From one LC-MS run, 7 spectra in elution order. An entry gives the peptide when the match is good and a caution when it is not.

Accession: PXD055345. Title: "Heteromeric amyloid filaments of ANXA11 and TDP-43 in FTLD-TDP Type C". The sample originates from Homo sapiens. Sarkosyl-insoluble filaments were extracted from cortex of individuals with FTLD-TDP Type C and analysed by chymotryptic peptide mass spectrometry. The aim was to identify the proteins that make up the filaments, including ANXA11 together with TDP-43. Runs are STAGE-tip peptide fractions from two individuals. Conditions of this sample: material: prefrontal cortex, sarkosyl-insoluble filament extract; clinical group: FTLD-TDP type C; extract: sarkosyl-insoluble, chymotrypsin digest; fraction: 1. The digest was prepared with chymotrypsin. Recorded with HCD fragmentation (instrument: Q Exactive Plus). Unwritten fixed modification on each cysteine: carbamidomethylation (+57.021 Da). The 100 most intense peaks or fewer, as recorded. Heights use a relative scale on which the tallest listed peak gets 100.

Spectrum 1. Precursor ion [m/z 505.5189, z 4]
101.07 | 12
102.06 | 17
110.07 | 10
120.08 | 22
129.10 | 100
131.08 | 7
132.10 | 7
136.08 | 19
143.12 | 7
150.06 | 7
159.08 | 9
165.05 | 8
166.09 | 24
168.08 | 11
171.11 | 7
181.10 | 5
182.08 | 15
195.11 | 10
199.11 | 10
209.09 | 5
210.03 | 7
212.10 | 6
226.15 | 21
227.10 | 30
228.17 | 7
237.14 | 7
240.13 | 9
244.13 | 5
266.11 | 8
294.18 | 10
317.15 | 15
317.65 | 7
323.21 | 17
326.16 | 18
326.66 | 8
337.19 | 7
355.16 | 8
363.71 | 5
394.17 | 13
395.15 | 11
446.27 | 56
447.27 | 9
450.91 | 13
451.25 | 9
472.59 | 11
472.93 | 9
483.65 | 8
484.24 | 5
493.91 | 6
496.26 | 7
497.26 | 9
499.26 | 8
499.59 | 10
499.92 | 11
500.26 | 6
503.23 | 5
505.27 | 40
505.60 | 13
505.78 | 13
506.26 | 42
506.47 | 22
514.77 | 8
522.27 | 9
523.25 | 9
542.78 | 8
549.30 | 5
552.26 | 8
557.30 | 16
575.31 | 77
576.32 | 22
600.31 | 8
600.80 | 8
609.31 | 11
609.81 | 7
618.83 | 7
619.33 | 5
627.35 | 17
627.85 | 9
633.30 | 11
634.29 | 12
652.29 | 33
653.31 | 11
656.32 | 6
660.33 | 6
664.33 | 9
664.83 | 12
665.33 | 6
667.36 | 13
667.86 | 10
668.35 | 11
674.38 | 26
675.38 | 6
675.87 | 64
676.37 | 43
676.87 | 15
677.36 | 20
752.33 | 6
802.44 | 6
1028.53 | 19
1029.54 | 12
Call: QGPEKEPPKPEQVESRAL (firm)
Precursor mass error: +1.6 ppm
Explained intensity: 55%
Bond coverage: 8 of 17
Order not shown by the fragments: Q1-E6, P8-K9, P10-E11, S15-A17
What each peak is: 101.07 a1, 102.06 imm. E, 132.10 y1, 168.08 b2-H2O, 195.11 PP internal, 199.11 PE-CO internal, 209.09 PE-H2O internal, 226.15 PK internal, 227.10 PE internal, 266.11 b3-NH3, 323.21 PPK internal, 326.16 b6-H2O(2+), 326.66 b6-H2O(2+) M+1, 355.16 PEQ internal, 394.17 b4-H2O, 395.15 b4-NH3, 446.27 y4, 447.27 y4 M+1, 450.91 y12(3+), 484.24 PEKE internal, 496.26 b9(2+), 514.77 y9(2+), 522.27 b5-H2O, 523.25 b5-NH3, 549.30 PPKPE internal, 557.30 y5-H2O, 575.31 y5, 576.32 y5 M+1, 600.31 b11-H2O(2+), 600.80 b11-NH3(2+), 609.31 b11(2+), 609.81 b11(2+) M+1, 618.83 y11-NH3(2+), 627.35 y11(2+), 627.85 y11(2+) M+1, 652.29 b6-NH3, 664.33 b12-H2O(2+), 664.83 b12-NH3(2+), 665.33 b12-NH3(2+) M+1, 667.36 y12-NH3(2+), 667.86 y12-NH3(2+) M+1, 674.38 y6, 675.87 y12(2+), 676.37 y12(2+) M+1, 676.87 y12(2+) M+2, 677.36 PPKPEQ internal, 802.44 y7, 1028.53 y9, 1029.54 y9 M+1

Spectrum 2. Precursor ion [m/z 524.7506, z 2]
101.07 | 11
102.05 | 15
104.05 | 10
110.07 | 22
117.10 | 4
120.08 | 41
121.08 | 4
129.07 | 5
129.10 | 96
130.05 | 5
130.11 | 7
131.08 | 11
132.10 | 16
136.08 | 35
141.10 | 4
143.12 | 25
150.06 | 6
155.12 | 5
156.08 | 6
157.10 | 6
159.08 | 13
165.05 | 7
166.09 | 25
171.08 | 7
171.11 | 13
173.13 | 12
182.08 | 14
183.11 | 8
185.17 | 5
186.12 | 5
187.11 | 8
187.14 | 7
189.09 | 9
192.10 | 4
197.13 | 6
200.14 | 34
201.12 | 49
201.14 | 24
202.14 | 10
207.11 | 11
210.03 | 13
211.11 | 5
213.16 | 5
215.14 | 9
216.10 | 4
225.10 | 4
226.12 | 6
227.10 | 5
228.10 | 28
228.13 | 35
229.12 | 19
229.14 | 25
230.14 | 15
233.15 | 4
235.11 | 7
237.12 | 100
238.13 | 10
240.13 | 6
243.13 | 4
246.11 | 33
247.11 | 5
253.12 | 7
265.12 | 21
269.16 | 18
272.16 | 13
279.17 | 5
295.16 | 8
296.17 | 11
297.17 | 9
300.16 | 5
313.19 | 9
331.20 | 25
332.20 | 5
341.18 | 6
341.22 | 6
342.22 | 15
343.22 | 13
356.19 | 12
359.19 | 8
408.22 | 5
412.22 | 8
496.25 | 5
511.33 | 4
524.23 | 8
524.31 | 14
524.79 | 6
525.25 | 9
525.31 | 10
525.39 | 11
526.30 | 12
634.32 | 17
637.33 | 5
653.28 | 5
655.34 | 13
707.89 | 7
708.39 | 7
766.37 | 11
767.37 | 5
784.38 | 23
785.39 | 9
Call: TYEEGLSHL (good)
Precursor mass error: -0.6 ppm
Explained intensity: 23%
Bond coverage: 5 of 8
Order not shown by the fragments: T1-Y2, E4-L6
What each peak is: 102.05 imm. E, 110.07 imm. H, 132.10 y1, 136.08 imm. Y, 237.12 a2, 238.13 a2 M+1, 265.12 b2, 269.16 y2, 300.16 EGL internal, 356.19 y3, 637.33 y6-H2O, 655.34 y6, 766.37 y7-H2O, 784.38 y7, 785.39 y7 M+1

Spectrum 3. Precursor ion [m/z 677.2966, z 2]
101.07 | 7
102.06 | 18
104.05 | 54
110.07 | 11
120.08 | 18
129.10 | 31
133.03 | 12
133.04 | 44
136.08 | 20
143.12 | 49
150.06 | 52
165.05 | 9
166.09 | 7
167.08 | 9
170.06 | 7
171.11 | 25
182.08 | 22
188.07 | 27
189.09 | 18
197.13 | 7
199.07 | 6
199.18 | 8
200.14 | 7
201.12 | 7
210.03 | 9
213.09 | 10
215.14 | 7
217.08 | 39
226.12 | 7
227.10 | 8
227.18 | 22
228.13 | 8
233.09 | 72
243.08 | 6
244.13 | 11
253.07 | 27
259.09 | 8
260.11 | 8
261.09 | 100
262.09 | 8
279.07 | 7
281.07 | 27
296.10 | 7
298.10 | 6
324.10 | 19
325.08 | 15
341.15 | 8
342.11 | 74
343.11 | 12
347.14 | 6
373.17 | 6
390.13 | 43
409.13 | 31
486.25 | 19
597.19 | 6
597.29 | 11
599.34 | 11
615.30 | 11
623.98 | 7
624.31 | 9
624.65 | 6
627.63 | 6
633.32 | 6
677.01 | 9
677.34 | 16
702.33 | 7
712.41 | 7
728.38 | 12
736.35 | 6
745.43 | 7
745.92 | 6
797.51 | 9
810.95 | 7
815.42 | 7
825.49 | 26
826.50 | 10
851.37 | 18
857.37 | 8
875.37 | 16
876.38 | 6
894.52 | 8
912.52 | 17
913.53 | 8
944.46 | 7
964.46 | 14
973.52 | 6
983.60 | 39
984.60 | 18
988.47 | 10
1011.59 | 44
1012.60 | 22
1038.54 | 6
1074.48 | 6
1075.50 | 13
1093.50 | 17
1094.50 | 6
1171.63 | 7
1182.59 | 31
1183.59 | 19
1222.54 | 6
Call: MEEIDKEISEM (good)
Precursor mass error: -3.9 ppm
Explained intensity: 30%
Bond coverage: 9 of 10
Order not shown by the fragments: K6-E7
What each peak is: 102.06 imm. E, 104.05 imm. M, 150.06 y1, 233.09 a2, 243.08 b2-H2O, 261.09 b2, 262.09 b2 M+1, 373.17 DKE internal, 390.13 b3, 486.25 EIDK internal, 736.35 y6, 851.37 y7, 857.37 b7-H2O, 875.37 b7, 876.38 b7 M+1, 964.46 y8, 988.47 b8, 1075.50 b9, 1093.50 y9, 1094.50 y9 M+1, 1222.54 y10
Likely also present: AVGSGARLISVCY, 2+, precursor 676.85. Ions: 171.11 b2, 182.08 y1, 228.13 b3, 342.11 y2, 825.49 b9, 912.52 b10, 1011.59 b11, 1038.54 y9, 1171.63 b12, 1182.59 y11

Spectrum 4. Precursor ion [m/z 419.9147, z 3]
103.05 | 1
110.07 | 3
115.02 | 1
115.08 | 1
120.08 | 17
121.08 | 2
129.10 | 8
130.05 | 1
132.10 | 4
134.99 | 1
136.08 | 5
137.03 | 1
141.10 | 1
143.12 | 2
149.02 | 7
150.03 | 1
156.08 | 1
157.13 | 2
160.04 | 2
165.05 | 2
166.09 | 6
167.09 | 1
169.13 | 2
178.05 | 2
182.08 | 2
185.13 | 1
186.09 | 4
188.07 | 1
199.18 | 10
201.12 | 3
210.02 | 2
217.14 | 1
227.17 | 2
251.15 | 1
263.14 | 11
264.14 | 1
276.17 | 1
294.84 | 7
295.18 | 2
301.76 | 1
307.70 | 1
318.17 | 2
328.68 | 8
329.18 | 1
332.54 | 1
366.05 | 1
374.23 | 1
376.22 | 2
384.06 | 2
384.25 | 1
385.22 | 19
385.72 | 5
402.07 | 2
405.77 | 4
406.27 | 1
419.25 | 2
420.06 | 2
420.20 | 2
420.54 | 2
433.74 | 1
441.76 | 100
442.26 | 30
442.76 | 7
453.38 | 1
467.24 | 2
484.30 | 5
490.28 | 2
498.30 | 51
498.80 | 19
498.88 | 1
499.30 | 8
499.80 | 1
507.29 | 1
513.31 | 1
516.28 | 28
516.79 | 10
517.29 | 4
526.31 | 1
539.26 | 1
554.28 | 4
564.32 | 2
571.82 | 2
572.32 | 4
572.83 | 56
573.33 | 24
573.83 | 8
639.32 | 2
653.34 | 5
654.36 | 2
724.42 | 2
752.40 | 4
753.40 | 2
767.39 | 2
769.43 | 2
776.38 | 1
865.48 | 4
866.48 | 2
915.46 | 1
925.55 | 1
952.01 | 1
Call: ILVRERDLPF (firm)
Precursor mass error: -1.5 ppm
Explained intensity: 70%
Bond coverage: 6 of 9
Order not shown by the fragments: V3-R6
What each peak is: 120.08 imm. F, 121.08 imm. F M+1, 166.09 y1, 167.09 y1 M+1, 199.18 a2, 227.17 b2, 263.14 y2, 264.14 y2 M+1, 376.22 y3, 384.25 b6(2+), 385.22 VRE internal, 441.76 b7(2+), 442.26 b7(2+) M+1, 442.76 b7(2+) M+2, 498.30 b8(2+), 498.80 b8(2+) M+1, 516.28 y8(2+), 516.79 y8(2+) M+1, 517.29 y8(2+) M+2, 564.32 y9-NH3(2+), 572.83 y9(2+), 573.33 y9(2+) M+1, 573.83 y9(2+) M+2, 915.46 y7-NH3

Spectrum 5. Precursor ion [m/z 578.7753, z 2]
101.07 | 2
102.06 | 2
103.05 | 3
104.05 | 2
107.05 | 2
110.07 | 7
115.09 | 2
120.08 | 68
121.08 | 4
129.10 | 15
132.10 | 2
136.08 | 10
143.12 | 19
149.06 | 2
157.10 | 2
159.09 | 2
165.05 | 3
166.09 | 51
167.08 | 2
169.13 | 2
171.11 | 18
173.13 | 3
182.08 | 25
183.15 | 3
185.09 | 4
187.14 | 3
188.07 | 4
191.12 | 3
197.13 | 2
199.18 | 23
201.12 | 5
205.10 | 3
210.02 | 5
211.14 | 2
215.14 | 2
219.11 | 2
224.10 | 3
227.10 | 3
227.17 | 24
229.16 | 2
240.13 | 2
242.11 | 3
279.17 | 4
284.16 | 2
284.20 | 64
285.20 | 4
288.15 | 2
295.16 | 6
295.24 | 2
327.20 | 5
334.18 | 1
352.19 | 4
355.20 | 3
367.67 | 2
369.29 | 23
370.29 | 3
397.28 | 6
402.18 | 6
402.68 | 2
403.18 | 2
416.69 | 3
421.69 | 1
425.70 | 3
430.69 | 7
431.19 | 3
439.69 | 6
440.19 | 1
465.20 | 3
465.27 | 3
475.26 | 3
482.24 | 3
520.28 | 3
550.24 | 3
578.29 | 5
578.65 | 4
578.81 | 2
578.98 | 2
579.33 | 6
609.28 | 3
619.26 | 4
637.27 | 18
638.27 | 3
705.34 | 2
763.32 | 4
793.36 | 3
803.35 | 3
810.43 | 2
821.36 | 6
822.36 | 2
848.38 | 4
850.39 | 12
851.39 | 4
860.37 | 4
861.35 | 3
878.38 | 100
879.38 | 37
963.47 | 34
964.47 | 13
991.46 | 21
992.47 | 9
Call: MRDFSPSGIF (good)
Precursor mass error: -1.9 ppm
Explained intensity: 60%
Bond coverage: 7 of 9
Order not shown by the fragments: M1-R2, D3-F4
What each peak is: 104.05 imm. M, 120.08 imm. F, 121.08 imm. F M+1, 143.12 GI-CO internal, 157.10 SP-CO internal, 166.09 y1, 167.08 SP-H2O internal, 171.11 GI internal, 185.09 SP internal, 224.10 PSG-H2O internal, 242.11 PSG internal, 279.17 y2, 288.15 b2, 355.20 PSGI internal, 367.67 b6(2+), 402.18 b7-H2O(2+), 402.68 b7-H2O(2+) M+1, 430.69 b8-H2O(2+), 431.19 b8-H2O(2+) M+1, 439.69 b8(2+), 440.19 b8(2+) M+1, 520.28 y5, 550.24 b4, 609.28 a5, 619.26 b5-H2O, 637.27 b5, 638.27 b5 M+1, 793.36 a7, 803.35 b7-H2O, 821.36 b7, 822.36 b7 M+1, 850.39 a8, 851.39 a8 M+1, 860.37 b8-H2O, 861.35 b8-NH3, 878.38 b8, 879.38 b8 M+1, 963.47 a9, 964.47 a9 M+1, 991.46 b9, 992.47 b9 M+1

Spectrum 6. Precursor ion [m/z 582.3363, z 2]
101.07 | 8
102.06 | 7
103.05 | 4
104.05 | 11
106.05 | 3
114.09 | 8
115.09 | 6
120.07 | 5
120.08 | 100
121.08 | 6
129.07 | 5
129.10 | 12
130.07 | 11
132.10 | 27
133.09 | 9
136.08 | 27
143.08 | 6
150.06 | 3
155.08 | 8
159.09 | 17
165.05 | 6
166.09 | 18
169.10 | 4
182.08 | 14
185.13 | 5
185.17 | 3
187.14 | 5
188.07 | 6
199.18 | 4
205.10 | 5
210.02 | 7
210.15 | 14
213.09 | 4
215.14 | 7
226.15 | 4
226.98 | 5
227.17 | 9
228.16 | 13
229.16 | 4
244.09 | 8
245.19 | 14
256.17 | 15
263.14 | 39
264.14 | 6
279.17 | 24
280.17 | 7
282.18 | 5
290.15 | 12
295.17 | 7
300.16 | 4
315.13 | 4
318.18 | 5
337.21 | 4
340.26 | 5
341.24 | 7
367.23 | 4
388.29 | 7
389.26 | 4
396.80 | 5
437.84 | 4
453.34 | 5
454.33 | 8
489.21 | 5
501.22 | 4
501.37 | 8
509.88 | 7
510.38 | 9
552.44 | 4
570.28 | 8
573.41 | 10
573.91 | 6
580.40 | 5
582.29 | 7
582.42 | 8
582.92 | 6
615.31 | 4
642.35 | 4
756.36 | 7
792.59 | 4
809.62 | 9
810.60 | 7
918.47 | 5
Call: no reliable match

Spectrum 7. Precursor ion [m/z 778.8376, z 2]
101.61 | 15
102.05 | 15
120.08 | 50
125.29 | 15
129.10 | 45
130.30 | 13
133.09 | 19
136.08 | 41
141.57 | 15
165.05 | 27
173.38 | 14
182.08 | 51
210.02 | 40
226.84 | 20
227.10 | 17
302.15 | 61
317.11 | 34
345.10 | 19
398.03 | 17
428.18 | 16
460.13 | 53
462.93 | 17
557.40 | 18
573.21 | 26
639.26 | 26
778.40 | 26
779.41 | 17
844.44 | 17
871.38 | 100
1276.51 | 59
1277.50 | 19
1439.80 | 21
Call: no reliable match